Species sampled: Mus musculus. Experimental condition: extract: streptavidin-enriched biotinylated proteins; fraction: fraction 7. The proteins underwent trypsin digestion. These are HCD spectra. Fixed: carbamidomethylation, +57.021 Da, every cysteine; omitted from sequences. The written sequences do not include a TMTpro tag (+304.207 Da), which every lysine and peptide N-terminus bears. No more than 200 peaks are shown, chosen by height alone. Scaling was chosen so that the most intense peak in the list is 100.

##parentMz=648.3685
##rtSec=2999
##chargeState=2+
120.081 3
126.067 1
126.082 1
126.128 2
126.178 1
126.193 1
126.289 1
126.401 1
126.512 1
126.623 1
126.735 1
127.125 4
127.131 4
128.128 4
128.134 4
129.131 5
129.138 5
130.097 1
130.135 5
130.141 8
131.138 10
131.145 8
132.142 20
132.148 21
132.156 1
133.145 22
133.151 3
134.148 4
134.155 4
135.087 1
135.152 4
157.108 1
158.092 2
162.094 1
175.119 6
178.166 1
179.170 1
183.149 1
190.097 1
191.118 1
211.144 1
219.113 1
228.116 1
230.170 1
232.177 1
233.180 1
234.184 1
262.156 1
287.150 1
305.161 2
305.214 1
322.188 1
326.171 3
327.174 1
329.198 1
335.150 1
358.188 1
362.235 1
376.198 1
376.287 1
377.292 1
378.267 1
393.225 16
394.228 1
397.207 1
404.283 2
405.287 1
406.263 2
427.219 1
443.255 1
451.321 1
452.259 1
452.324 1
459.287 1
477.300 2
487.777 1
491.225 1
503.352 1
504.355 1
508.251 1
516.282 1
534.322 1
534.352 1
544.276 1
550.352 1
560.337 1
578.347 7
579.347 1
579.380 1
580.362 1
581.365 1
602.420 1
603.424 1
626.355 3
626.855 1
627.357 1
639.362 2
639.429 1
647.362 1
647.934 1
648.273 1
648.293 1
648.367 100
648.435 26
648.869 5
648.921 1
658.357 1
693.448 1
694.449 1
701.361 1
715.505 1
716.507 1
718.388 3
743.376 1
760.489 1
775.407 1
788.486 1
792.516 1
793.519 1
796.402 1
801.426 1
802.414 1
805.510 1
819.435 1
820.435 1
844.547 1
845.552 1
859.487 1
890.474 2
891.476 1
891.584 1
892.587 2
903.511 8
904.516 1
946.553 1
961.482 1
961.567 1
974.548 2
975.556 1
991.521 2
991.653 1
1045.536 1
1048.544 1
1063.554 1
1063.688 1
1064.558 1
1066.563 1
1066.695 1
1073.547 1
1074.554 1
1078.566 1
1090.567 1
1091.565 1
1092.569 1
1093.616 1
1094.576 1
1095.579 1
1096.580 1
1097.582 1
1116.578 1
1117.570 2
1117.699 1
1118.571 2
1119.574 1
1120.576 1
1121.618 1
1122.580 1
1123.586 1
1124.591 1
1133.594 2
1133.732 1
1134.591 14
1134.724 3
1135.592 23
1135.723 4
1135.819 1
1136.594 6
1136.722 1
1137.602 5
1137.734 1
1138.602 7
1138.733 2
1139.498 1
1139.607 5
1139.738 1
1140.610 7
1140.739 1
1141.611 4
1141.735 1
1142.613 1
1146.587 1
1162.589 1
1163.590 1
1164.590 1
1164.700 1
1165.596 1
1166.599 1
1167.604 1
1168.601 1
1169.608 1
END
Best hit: TATPLDAFR (firm, 99%)
PTMs: only the fixed ones
Elemental formula: C52[13C]7H95N13[15N]2O17
Mass error: +1.4 ppm
Matched intensity: 64%
Cleavages seen: 7 of 8
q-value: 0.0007
Source protein: Glucose-fructose oxidoreductase domain-containing protein 1 (Gfod1, Q3UHD2)
Position in protein: 95-103
Neutral mass: 1294.722 Da
Order taken from the database: P4-L5
Labelled peaks: F immonium at 120.081, tag reporter at 126.128, tag reporter at 127.125, tag reporter at 127.131, tag reporter at 128.128, tag reporter at 128.134, tag reporter at 129.131, tag reporter at 129.138, tag reporter at 130.135, tag reporter at 130.141, tag reporter at 131.138, tag reporter at 131.145, tag reporter at 132.142, tag reporter at 132.148, tag reporter at 133.145, tag reporter at 133.151, tag reporter at 134.148, tag reporter at 134.155, tag reporter at 135.152, y1-H2O+ at 157.108, y1-NH3+ at 158.092, y1+ at 175.119, y2-NH3+ at 305.161, cleaved tag at 305.214, y2+ at 322.188, int(PLD) at 326.171, int(PLD) M+1 at 327.174, y3-NH3+ at 376.198, a1+ at 378.267, y3+ at 393.225, y3+ M+1 at 394.228, int(PLDA) at 397.207, b1+ at 406.263, int(TPLD) at 427.219, b2-H2O+ at 459.287, b2+ at 477.300, y4-NH3+ at 491.225, y4+ at 508.251, int(PLDAF) at 544.276, a3+ at 550.352, b3-H2O+ at 560.337, b3+ at 578.347, b3+ M+1 at 579.347, parent-H2O++ at 639.362, parent++ at 648.367, parent++ M+1 at 648.869, y6-NH3+ at 701.361, y6+ at 718.388, a5+ at 760.489, b5+ at 788.486, y7-H2O+ at 801.426, y7-NH3+ at 802.414, y7+ at 819.435, y7+ M+1 at 820.435, y8+ at 890.474, y8+ M+1 at 891.476, b6+ at 903.511, b6+ M+1 at 904.516, a7+ at 946.553, b7+ at 974.548, b7+ M+1 at 975.556, a8+ at 1093.616, b8+ at 1121.618